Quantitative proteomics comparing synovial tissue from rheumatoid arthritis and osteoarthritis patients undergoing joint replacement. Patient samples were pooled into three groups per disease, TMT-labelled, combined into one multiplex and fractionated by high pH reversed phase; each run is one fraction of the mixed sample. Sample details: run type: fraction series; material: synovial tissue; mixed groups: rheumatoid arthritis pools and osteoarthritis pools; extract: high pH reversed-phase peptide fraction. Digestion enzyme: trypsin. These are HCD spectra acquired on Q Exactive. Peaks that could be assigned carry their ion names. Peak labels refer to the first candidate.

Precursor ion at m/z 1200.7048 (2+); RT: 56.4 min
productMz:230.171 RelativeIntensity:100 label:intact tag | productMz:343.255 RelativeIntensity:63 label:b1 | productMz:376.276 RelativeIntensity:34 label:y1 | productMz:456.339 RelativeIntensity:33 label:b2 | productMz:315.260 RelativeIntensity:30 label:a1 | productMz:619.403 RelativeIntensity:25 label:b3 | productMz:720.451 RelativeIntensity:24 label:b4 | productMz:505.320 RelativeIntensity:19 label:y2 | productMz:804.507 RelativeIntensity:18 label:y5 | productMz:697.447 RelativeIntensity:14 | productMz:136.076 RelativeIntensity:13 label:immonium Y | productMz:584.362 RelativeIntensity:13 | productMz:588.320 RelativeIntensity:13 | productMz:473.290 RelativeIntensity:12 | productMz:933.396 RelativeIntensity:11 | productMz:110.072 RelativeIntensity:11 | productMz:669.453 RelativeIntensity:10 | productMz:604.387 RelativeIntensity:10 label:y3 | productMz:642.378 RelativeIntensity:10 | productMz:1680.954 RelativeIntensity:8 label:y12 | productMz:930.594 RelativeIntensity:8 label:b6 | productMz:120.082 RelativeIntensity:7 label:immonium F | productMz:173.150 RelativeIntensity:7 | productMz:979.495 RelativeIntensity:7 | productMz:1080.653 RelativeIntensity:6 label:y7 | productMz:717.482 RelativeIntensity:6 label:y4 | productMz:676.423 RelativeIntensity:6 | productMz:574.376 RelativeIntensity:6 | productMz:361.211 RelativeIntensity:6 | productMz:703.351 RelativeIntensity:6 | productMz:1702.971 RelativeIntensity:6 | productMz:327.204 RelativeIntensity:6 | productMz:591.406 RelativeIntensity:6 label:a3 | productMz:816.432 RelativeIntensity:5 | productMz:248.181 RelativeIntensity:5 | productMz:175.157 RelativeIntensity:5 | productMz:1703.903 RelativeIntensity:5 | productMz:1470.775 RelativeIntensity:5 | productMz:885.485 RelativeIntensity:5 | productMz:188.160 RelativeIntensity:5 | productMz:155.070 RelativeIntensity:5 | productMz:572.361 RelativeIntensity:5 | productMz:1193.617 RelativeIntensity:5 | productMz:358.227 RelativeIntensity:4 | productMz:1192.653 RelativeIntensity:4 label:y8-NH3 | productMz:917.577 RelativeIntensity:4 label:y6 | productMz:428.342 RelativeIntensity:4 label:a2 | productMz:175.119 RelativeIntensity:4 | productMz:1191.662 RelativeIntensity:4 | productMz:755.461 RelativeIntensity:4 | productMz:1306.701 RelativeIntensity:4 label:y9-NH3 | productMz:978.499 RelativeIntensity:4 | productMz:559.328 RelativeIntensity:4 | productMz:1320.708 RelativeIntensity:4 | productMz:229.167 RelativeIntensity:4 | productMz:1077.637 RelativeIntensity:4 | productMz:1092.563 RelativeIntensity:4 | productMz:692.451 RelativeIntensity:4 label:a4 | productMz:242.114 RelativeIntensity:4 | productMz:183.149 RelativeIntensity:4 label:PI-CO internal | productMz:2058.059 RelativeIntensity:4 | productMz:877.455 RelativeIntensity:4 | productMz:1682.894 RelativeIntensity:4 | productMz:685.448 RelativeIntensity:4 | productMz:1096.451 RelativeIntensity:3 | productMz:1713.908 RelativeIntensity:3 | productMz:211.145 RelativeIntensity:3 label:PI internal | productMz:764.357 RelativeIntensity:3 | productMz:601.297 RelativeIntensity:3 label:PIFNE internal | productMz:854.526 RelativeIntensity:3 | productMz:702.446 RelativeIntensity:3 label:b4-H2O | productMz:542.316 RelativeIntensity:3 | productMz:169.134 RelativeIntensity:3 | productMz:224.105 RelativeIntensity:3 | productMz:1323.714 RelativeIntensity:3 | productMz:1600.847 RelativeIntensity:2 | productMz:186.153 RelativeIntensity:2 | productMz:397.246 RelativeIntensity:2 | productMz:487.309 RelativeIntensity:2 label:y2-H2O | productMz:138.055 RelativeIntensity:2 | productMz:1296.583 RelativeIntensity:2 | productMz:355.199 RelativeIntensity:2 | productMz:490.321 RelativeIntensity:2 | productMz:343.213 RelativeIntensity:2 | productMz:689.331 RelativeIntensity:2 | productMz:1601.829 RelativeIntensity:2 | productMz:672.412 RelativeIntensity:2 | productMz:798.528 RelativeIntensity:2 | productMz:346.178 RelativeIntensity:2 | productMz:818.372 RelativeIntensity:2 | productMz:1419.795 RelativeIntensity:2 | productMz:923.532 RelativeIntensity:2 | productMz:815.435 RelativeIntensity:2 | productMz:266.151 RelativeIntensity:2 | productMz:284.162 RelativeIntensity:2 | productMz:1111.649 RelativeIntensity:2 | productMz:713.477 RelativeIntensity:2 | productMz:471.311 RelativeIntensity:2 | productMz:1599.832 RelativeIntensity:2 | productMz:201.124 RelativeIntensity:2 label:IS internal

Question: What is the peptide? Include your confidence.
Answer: (tmt)-LIYTPIFNEYISLVEK(tmt) 0.90